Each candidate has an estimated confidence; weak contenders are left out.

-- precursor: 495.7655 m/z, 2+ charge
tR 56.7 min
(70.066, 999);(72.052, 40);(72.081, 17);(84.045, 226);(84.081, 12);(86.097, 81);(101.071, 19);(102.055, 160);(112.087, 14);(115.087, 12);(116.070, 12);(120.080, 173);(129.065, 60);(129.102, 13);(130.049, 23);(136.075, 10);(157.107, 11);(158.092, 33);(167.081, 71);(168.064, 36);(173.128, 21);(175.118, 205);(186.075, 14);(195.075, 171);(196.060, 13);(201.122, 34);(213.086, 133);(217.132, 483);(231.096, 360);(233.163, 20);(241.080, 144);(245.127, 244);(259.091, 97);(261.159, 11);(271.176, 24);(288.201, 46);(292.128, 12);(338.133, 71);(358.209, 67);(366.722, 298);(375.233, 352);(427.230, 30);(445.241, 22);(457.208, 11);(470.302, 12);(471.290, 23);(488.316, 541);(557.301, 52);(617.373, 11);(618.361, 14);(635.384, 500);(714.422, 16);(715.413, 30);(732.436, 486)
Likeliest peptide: EEPFLSLR
Match probability: 99%
Mods: none; Formula: C45H71N11O14; Calculated monoisotopic mass: 989.5182 Da; Share of listed intensity explained: 88%; Bond coverage: 6 of 7; From protein: YokE-like PH domain-containing protein (NITMOv2_0928, A0A0K2G9U2); Measured neutral mass: 989.516 Da
Fragment matches: 175.118 is y1; 288.201 is y2; 375.233 is y3; 488.316 is y4; 635.384 is y5; 732.436 is y6; 366.722 is y6++; 259.091 is b2; 157.107 is y1-H2O; 158.092 is y1-NH3; 271.176 is y2-NH3; 358.209 is y3-NH3; 470.302 is y4-H2O; 471.290 is y4-NH3; 617.373 is y5-H2O; 618.361 is y5-NH3; 714.422 is y6-H2O; 715.413 is y6-NH3; 241.080 is b2-H2O; 338.133 is b3-H2O; 102.055 is a1; 231.096 is a2; 173.128 is int. LS-CO; 201.122 is int. LS; 217.132 is int. PF-CO; 233.163 is int. FL-CO; 245.127 is int. PF; 261.159 is int. FL; 445.241 is int. PFLS; 70.066 is immonium P; 84.045 is immonium E-H2O; 86.097 is immonium L/I; 112.087 is immonium R-NH3; 120.080 is immonium F

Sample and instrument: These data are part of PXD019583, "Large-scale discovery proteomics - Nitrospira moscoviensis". Organism: Nitrospira moscoviensis. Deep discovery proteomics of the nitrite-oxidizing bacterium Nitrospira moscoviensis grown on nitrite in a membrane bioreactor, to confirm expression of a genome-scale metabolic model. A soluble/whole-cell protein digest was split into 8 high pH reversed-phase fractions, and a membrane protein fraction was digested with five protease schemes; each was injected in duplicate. The sample: run type: fraction series; strain: M-1; genome: NZ_CP011801.1; material: cells; medium: NOB mineral salts medium with nitrite; setting: membrane bioreactor, steady state; extract: soluble protein fraction, high pH reversed-phase fractionated; fraction: high pH fraction 3. Protease: trypsin. Instrument used: Q Exactive.